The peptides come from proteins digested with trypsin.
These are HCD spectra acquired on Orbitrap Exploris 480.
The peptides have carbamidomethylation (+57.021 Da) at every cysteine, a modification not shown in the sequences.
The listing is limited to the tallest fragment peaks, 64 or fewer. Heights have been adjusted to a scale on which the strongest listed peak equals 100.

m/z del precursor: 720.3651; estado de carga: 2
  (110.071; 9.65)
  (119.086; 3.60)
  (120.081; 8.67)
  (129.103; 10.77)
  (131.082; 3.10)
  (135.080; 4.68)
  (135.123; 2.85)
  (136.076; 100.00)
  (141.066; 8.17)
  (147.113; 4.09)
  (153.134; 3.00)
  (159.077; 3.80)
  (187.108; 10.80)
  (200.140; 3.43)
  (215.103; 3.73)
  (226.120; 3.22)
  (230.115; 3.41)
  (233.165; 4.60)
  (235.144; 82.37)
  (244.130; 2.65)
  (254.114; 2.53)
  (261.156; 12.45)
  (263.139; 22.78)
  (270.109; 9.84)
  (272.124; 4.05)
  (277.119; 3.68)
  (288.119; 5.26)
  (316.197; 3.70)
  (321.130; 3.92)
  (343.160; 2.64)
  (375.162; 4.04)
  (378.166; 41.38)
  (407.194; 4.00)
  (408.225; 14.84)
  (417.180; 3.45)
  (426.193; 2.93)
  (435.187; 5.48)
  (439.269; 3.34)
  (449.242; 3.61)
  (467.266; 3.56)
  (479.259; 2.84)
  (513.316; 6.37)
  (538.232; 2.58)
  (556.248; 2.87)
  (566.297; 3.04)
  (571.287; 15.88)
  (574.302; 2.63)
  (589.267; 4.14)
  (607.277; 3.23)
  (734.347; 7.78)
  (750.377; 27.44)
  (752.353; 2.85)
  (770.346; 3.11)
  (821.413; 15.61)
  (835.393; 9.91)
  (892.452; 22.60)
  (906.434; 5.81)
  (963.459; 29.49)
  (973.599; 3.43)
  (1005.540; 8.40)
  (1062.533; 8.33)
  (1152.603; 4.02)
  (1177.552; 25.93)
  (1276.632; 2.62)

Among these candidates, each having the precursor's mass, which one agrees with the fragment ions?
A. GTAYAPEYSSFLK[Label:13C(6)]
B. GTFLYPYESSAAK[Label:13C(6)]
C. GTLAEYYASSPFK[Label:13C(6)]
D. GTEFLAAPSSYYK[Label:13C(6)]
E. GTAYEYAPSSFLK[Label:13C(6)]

Candidate D, GTEFLAAPSSYYK[Label:13C(6)]. Matches (b and y ions) = 3 for A, 2 for B, 2 for C, 12 for D and 3 for E.

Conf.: 0.90
Ion assignments: 153.134 y(1); 316.197 y(2); 479.259 y(3); 566.297 y(4); 750.377 y(6); 821.413 y(7); 892.452 y(8); 1005.540 y(9); 1152.603 y(10); 159.077 b(2); 288.119 b(3); 435.187 b(4); 135.123 y(1)-H2O; 141.066 b(2)-H2O; 270.109 b(3)-H2O; 417.180 b(4)-H2O; 131.082 a(2); 407.194 a(4); 254.114 int(PSS-H2O); 272.124 int(PSS); 343.160 int(APSS); 378.166 int(TEF); 120.081 F immonium; 136.076 Y immonium